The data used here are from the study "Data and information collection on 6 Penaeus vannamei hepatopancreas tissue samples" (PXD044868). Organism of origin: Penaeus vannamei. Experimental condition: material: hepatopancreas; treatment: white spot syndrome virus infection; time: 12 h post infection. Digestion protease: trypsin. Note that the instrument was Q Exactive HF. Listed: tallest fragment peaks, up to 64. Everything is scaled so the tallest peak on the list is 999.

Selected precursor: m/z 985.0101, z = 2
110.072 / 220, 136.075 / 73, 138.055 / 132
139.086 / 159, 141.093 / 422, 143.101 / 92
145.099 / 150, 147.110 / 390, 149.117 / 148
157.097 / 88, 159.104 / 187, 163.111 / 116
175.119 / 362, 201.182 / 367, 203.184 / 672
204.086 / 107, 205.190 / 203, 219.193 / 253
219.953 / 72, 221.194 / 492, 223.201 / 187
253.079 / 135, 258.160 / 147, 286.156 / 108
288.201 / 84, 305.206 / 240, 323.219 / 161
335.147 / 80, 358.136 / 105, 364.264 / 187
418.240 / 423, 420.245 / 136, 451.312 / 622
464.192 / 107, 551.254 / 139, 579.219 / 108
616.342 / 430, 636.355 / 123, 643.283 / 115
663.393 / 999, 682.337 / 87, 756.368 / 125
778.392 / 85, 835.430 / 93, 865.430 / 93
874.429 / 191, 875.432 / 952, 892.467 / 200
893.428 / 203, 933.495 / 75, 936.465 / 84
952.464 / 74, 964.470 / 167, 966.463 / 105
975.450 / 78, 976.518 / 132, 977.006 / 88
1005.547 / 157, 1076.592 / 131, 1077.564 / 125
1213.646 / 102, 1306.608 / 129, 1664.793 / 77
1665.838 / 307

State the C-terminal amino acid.
Lysine, K.

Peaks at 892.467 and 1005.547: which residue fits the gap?
The step is 113.080; leucine or isoleucine (L/I) has residue mass 113.084 and matches it.

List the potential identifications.
WVQDNIHALGGDPDK[iTRAQ8plex]
Estimated confidence: secure
Runners-up: none

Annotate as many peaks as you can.
110.072	imm(H)
258.160	a2
286.156	b2
358.136	QDN internal
451.312	y1
643.283	b5
663.393	y3
756.368	b6
778.392	y12 2+
835.430	y5
865.430	a7
875.432	b7-H2O
892.467	y6
893.428	b7
936.465	a8
964.470	b8
1005.547	y7
1076.592	y8
1077.564	b9
1213.646	y9
1306.608	b12
1665.838	y13-H2O

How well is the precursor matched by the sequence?
Expected m/z 985.0077; deviation +2.5 ppm.

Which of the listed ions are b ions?
b2, b5, b6, b7, b8, b9 and b12.

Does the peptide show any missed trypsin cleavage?
No, none.

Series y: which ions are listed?
y1, y3, y5, y6, y7, y8, y9 and y12.